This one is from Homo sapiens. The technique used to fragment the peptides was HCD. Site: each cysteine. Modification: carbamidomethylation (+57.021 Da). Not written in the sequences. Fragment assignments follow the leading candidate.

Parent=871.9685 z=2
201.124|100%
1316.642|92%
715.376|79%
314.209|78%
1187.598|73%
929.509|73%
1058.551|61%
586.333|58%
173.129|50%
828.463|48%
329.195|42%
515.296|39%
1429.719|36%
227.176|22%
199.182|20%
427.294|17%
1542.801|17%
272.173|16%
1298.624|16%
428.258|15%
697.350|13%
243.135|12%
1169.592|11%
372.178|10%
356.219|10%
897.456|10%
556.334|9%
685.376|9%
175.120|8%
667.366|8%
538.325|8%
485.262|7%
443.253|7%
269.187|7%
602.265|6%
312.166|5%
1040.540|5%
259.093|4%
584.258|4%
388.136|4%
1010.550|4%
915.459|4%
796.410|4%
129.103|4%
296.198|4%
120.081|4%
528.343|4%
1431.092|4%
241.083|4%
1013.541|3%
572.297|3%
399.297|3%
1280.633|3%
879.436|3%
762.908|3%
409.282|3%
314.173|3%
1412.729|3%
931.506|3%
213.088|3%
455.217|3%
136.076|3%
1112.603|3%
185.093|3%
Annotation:
175.120,y1 +R
272.173,y2 +P
329.195,y3 +G
428.258,y4 +V
515.296,y5 +S
586.333,y6 +A
715.376,y7 +E
828.463,y8 +L
929.509,y9 +T
1058.551,y10 +E
1187.598,y11 +E
1316.642,y12 +E
1429.719,y13 +L
1542.801,y14 +L
201.124,b2 +TV
314.209,b3 +L
427.294,b4 +L
556.334,b5 +E
685.376,b6 +E
312.166,y3-NH3
1040.540,y10-H2O
1169.592,y11-H2O
1298.624,y12-H2O
762.908,y14-H2O 2+
296.198,b3-H2O
409.282,b4-H2O
538.325,b5-H2O
667.366,b6-H2O
796.410,b7-H2O
897.456,b8-H2O
1010.550,b9-H2O
173.129,a2
399.297,a4
528.343,a5
199.182,int LL-CO
227.176,int LL
241.083,int EE-H2O
243.135,int LE
259.093,int EE
314.173,int LEA
356.219,int LLE
372.178,int LEE
388.136,int EEE
485.262,int LLEE
Ranked matches: {"TVLLEEETLEASVGPR": "99%"}
Molecular formula: C75H127N19O28 | Calculated mass: 1741.9098 Da | Mass error: +7.3 ppm | Matched intensity: 93% | Source protein: Torsin-1A-interacting protein 2 (TOR1AIP2, Q8NFQ8) | Taxon: Homo sapiens | Precursor neutral mass: 1741.922 Da